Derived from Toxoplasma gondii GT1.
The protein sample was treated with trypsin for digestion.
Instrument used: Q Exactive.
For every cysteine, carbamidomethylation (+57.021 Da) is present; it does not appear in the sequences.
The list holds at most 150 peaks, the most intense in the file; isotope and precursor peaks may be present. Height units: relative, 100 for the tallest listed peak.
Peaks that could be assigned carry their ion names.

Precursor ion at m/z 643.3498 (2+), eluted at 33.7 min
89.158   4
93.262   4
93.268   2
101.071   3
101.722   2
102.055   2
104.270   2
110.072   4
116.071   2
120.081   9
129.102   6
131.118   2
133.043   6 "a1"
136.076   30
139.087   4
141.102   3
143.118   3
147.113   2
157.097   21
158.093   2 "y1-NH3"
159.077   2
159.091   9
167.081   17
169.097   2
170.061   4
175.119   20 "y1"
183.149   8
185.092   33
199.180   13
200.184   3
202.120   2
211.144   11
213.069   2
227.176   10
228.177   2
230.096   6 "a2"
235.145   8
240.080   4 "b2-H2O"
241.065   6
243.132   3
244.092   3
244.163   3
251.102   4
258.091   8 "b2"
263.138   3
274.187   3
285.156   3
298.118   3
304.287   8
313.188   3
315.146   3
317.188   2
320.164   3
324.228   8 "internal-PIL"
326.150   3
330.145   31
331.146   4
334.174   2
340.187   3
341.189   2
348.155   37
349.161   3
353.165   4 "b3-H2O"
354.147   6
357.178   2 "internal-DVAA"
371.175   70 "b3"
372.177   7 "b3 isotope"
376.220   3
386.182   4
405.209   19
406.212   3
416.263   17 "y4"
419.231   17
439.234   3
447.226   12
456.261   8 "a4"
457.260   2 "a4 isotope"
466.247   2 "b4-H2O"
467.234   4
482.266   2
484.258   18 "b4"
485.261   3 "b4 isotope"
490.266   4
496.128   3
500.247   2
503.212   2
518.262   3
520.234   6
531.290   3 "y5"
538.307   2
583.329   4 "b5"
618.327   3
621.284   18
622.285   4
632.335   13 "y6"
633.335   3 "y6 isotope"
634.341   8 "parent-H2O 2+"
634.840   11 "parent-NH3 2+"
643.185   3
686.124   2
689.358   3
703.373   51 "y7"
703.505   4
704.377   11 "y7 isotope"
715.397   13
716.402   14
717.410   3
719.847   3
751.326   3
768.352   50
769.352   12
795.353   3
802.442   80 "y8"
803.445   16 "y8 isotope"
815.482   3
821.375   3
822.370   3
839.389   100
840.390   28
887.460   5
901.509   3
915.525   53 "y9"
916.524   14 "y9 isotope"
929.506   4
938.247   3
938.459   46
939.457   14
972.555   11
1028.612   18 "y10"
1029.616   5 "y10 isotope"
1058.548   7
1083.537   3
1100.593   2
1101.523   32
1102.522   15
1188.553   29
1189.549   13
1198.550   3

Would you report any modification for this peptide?
Modifications to report: none.

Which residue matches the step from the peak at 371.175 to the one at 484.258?
Gap 113.083: leucine or isoleucine (L/I), residue mass 113.084.

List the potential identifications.
CPILVATDVAAR
Conf.: near certain

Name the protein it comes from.
RNA helicase (TGGT1_226250, A0A125YSI6), residues 562 to 573.

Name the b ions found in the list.
b2, b3, b4 and b5.